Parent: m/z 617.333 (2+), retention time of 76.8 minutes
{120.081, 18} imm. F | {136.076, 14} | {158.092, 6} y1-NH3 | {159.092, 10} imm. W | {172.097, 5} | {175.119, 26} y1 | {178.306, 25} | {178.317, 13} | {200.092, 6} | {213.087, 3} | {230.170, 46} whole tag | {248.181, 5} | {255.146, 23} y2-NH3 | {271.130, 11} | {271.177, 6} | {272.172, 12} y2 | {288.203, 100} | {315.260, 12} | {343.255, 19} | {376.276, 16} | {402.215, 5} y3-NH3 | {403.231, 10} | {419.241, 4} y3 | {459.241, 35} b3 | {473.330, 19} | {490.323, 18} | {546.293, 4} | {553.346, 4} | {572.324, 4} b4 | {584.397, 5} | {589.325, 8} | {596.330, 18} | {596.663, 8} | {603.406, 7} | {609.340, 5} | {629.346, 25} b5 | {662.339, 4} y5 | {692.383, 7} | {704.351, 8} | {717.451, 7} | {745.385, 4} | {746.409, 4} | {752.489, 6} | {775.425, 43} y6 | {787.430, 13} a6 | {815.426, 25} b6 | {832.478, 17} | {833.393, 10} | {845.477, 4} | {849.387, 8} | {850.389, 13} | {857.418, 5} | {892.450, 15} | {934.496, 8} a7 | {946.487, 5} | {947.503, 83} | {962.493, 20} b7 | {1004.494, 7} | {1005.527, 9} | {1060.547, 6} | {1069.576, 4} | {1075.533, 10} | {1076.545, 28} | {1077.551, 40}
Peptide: (tmt)-GGDLGWFPR
How sure: 0.99
Molecular formula: C55[13C]4H85N14[15N]O14
Backbone bonds with an ion: 6 of 8
Protein match: Peptidyl-prolyl cis-trans isomerase (At1g26550, A0A178WE75)
Protein positions: 95-103
Taxon: Arabidopsis thaliana
Observed mass: 1232.651 Da
Order taken from the database: G1-D3

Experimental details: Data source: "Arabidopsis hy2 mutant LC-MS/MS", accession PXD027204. This sample is of Arabidopsis thaliana origin. Enzyme: trypsin. Instrument = Orbitrap Fusion Lumos; fragmentation = HCD.